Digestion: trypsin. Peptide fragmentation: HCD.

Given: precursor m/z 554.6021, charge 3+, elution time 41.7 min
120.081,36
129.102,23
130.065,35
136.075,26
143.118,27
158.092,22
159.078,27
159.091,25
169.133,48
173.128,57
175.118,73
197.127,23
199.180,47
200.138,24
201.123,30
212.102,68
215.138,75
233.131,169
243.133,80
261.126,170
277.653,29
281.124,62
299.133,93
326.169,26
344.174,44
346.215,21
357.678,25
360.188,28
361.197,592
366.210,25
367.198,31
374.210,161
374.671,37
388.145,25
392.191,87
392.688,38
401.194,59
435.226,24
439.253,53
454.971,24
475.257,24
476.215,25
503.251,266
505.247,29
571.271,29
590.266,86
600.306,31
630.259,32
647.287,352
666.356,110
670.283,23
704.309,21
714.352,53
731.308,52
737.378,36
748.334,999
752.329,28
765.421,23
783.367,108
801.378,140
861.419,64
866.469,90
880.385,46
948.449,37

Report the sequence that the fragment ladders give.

Neutral mass 1660.784 Da (precursor m/z 554.6021, 3+).

Beginning at water plus a proton (19.018), read the y ions from the C-terminus:
y1 175.118: +156.100 = R
y2 361.197: +186.079 = W
y4 590.266: +229.069 = a gap that may be D + N (this step gives no order)
y5 647.287: +57.021 = G
y6 748.334: +101.047 = T
y7 861.419: +113.085 = L/I
y8 948.449: +87.030 = S
How far from the last y ion to MH+? 713.34 = residues not identified by this step

The b series is read from the N-terminus and starts from a proton (1.007):
b2 261.126: +260.119 = a gap that may be L/I + M(+15.99), or P + Y (this step gives no order)
b3 374.210: +113.084 = L/I
b4 503.251: +129.041 = E
b5 600.306: +97.055 = P
b6 714.352: +114.046 = N
b7 801.378: +87.026 = S

So far the sequence reads [gap 260.119]LEPNSLTG[gap 229.069]WR, with masses in place of the unread parts. L stands for leucine or isoleucine, which have the same mass.

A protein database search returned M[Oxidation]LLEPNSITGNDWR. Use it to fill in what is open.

M[Oxidation]L accounts for the 260.119 gap (calc. 260.119).
ND accounts for the 229.069 gap (calc. 229.070).
Peptide mass: 1660.788 Da (calculated).

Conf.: high, 99%
Ion assignments: 175.118 (y1), 361.197 (y2), 590.266 (y4), 647.287 (y5), 748.334 (y6), 374.671 (y6^2+), 861.419 (y7), 948.449 (y8), 261.126 (b2), 374.210 (b3), 503.251 (b4), 600.306 (b5), 714.352 (b6), 801.378 (b7), 158.092 (y1-NH3), 344.174 (y2-NH3), 630.259 (y5-NH3), 731.308 (y6-NH3), 571.271 (y10-H2O^2+), 197.127 (b2-CH4SO), 439.253 (b4-CH4SO), 737.378 (b7-CH4SO), 783.367 (b7-H2O), 233.131 (a2), 346.215 (a3), 475.257 (a4), 159.078 (TG internal), 173.128 (SI-CO internal), 201.123 (SI internal), 212.102 (PN internal), 215.138 (IT internal), 243.133 (LE internal), 281.124 (PNS-H2O internal), 299.133 (PNS internal), 388.145 (TGND internal), 159.091 (W immonium)